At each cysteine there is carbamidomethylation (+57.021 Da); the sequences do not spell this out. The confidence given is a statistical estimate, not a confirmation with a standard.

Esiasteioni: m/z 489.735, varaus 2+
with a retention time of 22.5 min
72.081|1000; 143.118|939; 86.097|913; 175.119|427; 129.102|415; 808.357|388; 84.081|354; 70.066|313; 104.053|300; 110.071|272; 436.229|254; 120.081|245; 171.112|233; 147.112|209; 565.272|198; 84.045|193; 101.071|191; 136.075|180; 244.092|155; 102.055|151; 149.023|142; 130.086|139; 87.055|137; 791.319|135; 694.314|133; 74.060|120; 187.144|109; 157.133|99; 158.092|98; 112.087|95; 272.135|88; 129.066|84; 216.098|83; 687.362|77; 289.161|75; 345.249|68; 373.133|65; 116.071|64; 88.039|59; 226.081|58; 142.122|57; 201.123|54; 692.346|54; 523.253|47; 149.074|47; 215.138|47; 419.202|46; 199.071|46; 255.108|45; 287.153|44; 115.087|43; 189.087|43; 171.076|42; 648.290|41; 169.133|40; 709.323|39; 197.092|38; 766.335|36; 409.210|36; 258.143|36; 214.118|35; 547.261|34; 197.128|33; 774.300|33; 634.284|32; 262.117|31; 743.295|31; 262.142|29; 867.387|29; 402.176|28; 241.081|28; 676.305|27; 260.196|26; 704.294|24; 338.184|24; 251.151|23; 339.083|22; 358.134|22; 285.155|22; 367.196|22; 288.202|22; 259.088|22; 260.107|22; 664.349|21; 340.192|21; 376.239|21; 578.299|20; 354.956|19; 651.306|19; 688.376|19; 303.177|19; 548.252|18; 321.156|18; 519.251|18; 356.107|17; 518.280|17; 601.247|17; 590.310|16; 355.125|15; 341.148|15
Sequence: AVNEEFNR
Match confidence: 99%
PTMs: none; Monoisotopic mass: 977.4567 Da; Share of listed intensity explained: 44%; Bond coverage: 6 of 7; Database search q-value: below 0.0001; Stretches of unproven order: A1-V2
Fragment matches:
imm(V): 72.081
imm(E-18): 84.045
imm(N): 87.055
imm(E): 102.055
imm(R-17): 112.087
imm(F): 120.081
a2: 143.118
y1-17: 158.092
b2: 171.112
y1: 175.119
y2-17: 272.135
b3: 285.155
y2: 289.161
NEE-18 internal: 355.125
NEE internal: 373.133
y3-17: 419.202
y3: 436.229
y4-18: 547.261
y4: 565.272
y5-18: 676.305
y5: 694.314
y6: 808.357

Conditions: Source species: Schistosoma mansoni. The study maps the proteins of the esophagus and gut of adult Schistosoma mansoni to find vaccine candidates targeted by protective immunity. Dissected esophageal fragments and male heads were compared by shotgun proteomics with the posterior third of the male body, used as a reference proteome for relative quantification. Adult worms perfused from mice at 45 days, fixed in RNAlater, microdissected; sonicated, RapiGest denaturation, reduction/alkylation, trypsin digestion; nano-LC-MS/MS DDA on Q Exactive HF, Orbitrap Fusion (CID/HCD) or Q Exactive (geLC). The sample: material: male head; time: adult, 45 days after mouse infection; sex: male. For digestion, trypsin was used.